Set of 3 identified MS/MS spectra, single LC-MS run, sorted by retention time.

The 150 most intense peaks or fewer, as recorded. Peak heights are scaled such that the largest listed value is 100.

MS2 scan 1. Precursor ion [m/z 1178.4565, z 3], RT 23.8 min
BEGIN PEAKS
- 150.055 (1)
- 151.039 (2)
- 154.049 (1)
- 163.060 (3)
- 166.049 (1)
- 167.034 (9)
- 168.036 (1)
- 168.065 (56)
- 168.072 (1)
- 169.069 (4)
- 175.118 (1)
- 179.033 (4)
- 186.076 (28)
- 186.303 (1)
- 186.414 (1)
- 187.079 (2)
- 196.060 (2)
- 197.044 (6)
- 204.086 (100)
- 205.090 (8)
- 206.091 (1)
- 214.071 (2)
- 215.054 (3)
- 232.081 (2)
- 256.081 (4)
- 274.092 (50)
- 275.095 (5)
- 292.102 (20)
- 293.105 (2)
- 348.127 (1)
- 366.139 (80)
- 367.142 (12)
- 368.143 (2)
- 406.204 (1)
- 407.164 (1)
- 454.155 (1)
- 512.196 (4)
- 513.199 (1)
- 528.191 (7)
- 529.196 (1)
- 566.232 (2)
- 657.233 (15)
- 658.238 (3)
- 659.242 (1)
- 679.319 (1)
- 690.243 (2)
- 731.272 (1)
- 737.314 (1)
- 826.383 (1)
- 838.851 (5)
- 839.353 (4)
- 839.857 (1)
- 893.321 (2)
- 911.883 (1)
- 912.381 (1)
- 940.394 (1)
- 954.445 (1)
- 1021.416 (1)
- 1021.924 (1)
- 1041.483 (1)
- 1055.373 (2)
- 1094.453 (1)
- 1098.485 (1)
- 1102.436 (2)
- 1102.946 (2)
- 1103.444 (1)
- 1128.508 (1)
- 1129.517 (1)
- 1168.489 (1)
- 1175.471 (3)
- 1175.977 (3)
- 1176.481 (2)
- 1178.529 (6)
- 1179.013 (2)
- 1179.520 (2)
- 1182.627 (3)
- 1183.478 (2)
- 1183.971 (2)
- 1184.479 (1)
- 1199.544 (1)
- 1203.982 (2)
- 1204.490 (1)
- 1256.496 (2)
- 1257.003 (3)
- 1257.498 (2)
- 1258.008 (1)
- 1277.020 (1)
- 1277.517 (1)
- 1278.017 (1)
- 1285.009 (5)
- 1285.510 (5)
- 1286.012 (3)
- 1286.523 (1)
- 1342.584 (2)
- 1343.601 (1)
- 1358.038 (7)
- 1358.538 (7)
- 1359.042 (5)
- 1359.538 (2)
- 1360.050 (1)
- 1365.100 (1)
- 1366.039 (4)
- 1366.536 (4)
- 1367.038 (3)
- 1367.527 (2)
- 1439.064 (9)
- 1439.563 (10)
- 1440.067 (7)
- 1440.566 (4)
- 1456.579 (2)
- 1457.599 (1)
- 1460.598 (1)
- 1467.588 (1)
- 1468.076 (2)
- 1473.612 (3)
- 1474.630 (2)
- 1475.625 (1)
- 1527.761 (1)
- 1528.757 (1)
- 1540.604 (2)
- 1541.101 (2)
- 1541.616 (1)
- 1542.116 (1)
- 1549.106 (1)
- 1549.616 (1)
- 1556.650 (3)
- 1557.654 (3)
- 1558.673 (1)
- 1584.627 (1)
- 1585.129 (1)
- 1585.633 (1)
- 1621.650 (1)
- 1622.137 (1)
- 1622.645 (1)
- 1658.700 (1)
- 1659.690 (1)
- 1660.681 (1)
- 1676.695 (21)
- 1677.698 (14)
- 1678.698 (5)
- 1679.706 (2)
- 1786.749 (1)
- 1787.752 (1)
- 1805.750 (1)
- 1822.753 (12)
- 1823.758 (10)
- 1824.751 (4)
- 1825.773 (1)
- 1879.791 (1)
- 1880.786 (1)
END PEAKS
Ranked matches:
1. C(cam)N(HexNAc4Hex5Fuc1NeuAc1)ASSQFLC(cam)SSGR 0.90
Modified residues: carbamidomethylation on C1, an N-glycan of composition HexNAc4Hex5Fuc1NeuAc1 on N2 and carbamidomethylation on C9 | Molecular formula: C136H221N25O79S2 | Error: -0.3 ppm | Bond coverage: 5 of 12
Explained peaks: 168.065 is ox HexNAc-2H2O, 169.069 is ox HexNAc-2H2O M+1, 186.076 is ox HexNAc-H2O, 187.079 is ox HexNAc-H2O M+1, 204.086 is ox HexNAc, 205.090 is ox HexNAc M+1, 206.091 is ox HexNAc M+2, 274.092 is ox NeuAc-H2O, 275.095 is ox NeuAc-H2O M+1, 292.102 is ox NeuAc, 293.105 is ox NeuAc M+1, 366.139 is ox HexHexNAc, 367.142 is ox HexHexNAc M+1, 368.143 is ox HexHexNAc M+2, 406.204 is y4, 512.196 is ox HexHexNAcFuc, 513.199 is ox HexHexNAcFuc M+1, 528.191 is ox Hex2HexNAc, 529.196 is ox Hex2HexNAc M+1, 566.232 is y5, 657.233 is ox HexHexNAcNeuAc, 658.238 is ox HexHexNAcNeuAc M+1, 659.242 is ox HexHexNAcNeuAc M+2, 826.383 is y7, 838.851 is Y1 2+, 839.353 is Y1 2+ M+1, 839.857 is Y1 2+ M+2, 911.883 is Y1+Fuc 2+, 912.381 is Y1+Fuc 2+ M+1, 940.394 is Y2 2+, 1102.436 is Y4 2+, 1102.946 is Y4 2+ M+1, 1103.444 is Y4 2+ M+2, 1128.508 is y10, 1129.517 is y10 M+1, 1183.478 is Y5 2+, 1183.971 is Y5 2+ M+1, 1184.479 is Y5 2+ M+2, 1199.544 is y11, 1473.612 is Y0, 1676.695 is Y1, 1677.698 is Y1 M+1, 1678.698 is Y1 M+2, 1679.706 is Y1 M+3, 1822.753 is Y1+Fuc, 1823.758 is Y1+Fuc M+1, 1824.751 is Y1+Fuc M+2, 1879.791 is Y2, 1880.786 is Y2 M+1

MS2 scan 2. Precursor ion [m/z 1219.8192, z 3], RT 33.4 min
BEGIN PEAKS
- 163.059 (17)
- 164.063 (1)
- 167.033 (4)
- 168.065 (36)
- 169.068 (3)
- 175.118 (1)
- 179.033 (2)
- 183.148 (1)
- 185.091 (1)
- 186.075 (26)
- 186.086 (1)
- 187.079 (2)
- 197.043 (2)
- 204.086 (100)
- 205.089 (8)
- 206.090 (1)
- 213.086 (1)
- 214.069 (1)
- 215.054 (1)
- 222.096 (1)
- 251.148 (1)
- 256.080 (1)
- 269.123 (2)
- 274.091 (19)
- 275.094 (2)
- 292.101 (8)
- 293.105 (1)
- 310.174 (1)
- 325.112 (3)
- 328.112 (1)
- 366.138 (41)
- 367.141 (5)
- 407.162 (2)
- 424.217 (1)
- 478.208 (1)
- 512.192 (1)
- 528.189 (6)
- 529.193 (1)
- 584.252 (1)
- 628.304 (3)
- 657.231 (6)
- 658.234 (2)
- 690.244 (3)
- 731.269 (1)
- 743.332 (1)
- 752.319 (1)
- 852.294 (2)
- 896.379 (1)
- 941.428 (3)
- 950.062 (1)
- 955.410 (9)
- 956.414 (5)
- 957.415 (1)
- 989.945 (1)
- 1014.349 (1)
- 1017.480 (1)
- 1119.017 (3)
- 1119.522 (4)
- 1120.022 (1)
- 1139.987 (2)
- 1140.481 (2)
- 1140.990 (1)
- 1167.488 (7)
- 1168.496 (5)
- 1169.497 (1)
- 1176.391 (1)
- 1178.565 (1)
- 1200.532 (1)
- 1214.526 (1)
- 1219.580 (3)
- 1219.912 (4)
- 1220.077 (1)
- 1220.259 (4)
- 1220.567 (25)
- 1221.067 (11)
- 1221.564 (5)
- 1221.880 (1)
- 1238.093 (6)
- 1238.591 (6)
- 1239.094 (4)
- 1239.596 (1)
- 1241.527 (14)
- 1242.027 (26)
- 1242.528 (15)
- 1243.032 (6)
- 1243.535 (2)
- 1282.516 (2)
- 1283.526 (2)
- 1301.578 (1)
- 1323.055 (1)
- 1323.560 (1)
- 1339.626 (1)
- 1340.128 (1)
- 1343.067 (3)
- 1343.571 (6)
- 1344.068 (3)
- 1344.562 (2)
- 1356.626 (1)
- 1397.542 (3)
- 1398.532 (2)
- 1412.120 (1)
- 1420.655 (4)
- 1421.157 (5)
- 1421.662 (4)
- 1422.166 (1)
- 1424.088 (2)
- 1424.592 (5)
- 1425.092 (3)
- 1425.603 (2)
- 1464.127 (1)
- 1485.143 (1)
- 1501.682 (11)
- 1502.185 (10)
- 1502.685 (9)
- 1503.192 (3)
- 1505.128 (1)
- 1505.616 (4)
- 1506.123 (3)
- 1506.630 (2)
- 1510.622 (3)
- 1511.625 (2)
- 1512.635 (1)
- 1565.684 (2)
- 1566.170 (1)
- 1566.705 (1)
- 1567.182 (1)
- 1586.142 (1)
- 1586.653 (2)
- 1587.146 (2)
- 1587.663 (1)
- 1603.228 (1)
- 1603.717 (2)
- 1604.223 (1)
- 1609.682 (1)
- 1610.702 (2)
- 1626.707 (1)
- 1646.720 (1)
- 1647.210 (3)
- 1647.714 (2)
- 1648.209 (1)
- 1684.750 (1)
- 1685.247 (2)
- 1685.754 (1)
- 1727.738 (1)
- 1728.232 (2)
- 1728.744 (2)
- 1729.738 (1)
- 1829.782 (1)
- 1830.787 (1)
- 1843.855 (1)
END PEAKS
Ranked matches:
1. NATYGYVLDDPDPDDGFNYK plus an N-glycan near 1378 Da; its composition is open 0.90
Explained peaks: 168.065 is ox HexNAc-2H2O, 169.068 is ox HexNAc-2H2O M+1, 185.091 is int. DP-CO, 186.075 is ox HexNAc-H2O, 186.086 is b2, 187.079 is ox HexNAc-H2O M+1, 204.086 is ox HexNAc, 205.089 is ox HexNAc M+1, 206.090 is ox HexNAc M+2, 213.086 is int. DP, 269.123 is b3-H2O, 310.174 is y2, 328.112 is int. DDP, 366.138 is ox HexHexNAc, 367.141 is ox HexHexNAc M+1, 424.217 is y3, 528.189 is ox Hex2HexNAc, 529.193 is ox Hex2HexNAc M+1, 584.252 is y10 2+, 628.304 is y5, 743.332 is y6, 955.410 is y8, 956.414 is y8 M+1, 957.415 is y8 M+2, 1139.987 is Y0 2+, 1140.481 is Y0 2+ M+1, 1140.990 is Y0 2+ M+2, 1167.488 is y10, 1168.496 is y10 M+1, 1169.497 is y10 M+2, 1241.527 is Y1 2+, 1242.027 is Y1 2+ M+1, 1242.528 is Y1 2+ M+2, 1243.032 is Y1 2+ M+3, 1282.516 is y11, 1283.526 is y11 M+1, 1343.067 is Y2 2+, 1343.571 is Y2 2+ M+1, 1344.068 is Y2 2+ M+2, 1344.562 is Y2 2+ M+3, 1397.542 is y12, 1424.088 is Y3 2+, 1424.592 is Y3 2+ M+1, 1425.092 is Y3 2+ M+2, 1425.603 is Y3 2+ M+3, 1505.128 is Y4 2+, 1510.622 is y13, 1511.625 is y13 M+1, 1512.635 is y13 M+2, 1586.142 is Y5 2+, 1586.653 is Y5 2+ M+1, 1587.146 is Y5 2+ M+2, 1609.682 is y14, 1829.782 is y16, 1830.787 is y16 M+1

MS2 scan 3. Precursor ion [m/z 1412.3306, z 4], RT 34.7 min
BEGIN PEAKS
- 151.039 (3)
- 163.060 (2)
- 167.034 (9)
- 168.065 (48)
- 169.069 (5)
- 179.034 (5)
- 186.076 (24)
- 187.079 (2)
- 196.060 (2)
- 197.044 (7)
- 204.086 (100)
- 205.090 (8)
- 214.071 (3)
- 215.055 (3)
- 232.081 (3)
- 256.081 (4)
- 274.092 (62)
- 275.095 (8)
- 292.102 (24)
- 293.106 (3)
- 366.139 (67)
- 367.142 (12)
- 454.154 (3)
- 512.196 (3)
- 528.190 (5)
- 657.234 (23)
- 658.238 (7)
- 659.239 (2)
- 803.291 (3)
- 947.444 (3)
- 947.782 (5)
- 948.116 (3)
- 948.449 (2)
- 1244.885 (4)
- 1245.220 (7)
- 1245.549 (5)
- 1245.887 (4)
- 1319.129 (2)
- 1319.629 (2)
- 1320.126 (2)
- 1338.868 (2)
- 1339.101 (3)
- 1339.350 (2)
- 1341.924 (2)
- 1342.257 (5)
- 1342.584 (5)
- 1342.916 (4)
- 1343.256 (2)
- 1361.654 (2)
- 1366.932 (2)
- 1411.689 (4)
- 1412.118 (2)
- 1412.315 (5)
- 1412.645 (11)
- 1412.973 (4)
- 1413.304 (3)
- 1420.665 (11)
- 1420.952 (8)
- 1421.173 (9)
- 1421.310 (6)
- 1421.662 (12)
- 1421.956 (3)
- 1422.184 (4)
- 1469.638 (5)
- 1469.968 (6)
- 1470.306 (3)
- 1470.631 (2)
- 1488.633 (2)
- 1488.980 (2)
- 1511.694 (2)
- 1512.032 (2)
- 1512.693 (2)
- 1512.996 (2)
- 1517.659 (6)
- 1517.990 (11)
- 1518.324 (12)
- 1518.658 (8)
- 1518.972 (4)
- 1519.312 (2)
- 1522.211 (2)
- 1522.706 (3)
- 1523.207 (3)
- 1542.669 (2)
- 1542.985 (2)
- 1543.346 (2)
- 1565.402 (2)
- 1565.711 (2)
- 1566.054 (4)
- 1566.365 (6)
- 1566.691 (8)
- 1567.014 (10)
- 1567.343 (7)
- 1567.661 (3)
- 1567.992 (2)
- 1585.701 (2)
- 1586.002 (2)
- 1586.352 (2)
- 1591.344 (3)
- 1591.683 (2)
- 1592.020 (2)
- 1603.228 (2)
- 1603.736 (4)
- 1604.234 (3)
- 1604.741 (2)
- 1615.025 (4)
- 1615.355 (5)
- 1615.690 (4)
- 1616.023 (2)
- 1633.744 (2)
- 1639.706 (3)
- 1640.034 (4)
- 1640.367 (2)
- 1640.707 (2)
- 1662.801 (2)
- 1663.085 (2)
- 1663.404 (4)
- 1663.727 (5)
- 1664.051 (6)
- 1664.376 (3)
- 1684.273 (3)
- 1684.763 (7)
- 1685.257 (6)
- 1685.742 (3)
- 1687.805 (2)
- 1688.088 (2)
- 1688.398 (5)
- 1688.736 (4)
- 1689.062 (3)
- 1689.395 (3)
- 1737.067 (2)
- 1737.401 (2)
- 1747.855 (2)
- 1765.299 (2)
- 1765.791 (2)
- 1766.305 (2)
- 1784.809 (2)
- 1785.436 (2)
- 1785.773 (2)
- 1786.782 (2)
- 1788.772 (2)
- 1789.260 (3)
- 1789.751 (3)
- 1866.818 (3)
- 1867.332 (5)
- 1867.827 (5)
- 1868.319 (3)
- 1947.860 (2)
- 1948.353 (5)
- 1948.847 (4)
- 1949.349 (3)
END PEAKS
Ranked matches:
1. HGIQYFNN(HexNAc5Hex6Fuc1NeuAc3)NTQHSSLFM(ox)LNEVK isolated at M+2 0.90
Modified residues: an N-glycan of composition HexNAc5Hex6Fuc1NeuAc3 on N8 and oxidation on M17 | Molecular formula: C231H359N41O119S | Bond coverage: 0 of 21
Explained peaks: 168.065 is ox HexNAc-2H2O, 169.069 is ox HexNAc-2H2O M+1, 186.076 is ox HexNAc-H2O, 187.079 is ox HexNAc-H2O M+1, 204.086 is ox HexNAc, 205.090 is ox HexNAc M+1, 274.092 is ox NeuAc-H2O, 275.095 is ox NeuAc-H2O M+1, 292.102 is ox NeuAc, 293.106 is ox NeuAc M+1, 366.139 is ox HexHexNAc, 367.142 is ox HexHexNAc M+1, 512.196 is ox HexHexNAcFuc, 528.190 is ox Hex2HexNAc, 657.234 is ox HexHexNAcNeuAc, 658.238 is ox HexHexNAcNeuAc M+1, 659.239 is ox HexHexNAcNeuAc M+2, 947.444 is Y1 3+, 947.782 is Y1 3+ M+1, 948.116 is Y1 3+ M+2, 948.449 is Y1 3+ M+3, 1319.129 is Y0 2+, 1319.629 is Y0 2+ M+1, 1320.126 is Y0 2+ M+2, 1420.665 is Y1 2+, 1421.173 is Y1 2+ M+1, 1522.211 is Y2 2+, 1522.706 is Y2 2+ M+1, 1523.207 is Y2 2+ M+2, 1603.228 is Y3 2+, 1603.736 is Y3 2+ M+1, 1604.234 is Y3 2+ M+2, 1604.741 is Y3 2+ M+3, 1765.299 is Y5 2+, 1765.791 is Y5 2+ M+1, 1766.305 is Y5 2+ M+2

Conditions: Digested with trypsin. Spectra were acquired by HCD fragmentation.